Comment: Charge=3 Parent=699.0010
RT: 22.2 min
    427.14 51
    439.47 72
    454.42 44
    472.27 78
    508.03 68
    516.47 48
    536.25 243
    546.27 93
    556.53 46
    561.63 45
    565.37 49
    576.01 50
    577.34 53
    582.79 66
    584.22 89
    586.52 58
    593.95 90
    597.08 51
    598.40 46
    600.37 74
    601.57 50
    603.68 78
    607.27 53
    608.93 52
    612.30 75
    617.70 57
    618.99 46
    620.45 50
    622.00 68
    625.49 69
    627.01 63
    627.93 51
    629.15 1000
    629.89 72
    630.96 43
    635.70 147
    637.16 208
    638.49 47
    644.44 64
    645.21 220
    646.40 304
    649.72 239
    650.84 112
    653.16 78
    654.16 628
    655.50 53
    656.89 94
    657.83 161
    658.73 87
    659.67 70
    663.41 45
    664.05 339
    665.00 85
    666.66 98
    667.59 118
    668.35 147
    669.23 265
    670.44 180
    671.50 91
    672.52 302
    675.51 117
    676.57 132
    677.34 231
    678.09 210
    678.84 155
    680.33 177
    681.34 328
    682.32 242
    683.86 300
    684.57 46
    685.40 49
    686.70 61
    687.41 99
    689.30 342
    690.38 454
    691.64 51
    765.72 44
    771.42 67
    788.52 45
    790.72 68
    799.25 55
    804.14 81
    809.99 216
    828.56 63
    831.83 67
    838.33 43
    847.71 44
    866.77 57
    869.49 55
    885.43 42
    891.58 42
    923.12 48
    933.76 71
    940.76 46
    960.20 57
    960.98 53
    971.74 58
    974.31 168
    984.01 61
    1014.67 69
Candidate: SSEPSPYEGDTRVC[+57.0215]LAK[+43.0058]R [doubtful]; YVPSFSGYSQQDAQEFLK isolated at M+1 [doubtful]
Interpreted peaks, taking the likeliest candidate: y5 = 690.38, b12 2+ = 654.16

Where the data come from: Derived from Mus musculus. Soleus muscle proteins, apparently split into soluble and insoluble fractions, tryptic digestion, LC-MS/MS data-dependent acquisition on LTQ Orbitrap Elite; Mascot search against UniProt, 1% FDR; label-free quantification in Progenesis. Sample conditions: strain: C57BL/6J; material: soleus muscle; treatment: hypergravity. The digest was prepared with trypsin. Recorded on LTQ Orbitrap Elite. Fragment masses are of low resolution, good to about 0.5 m/z.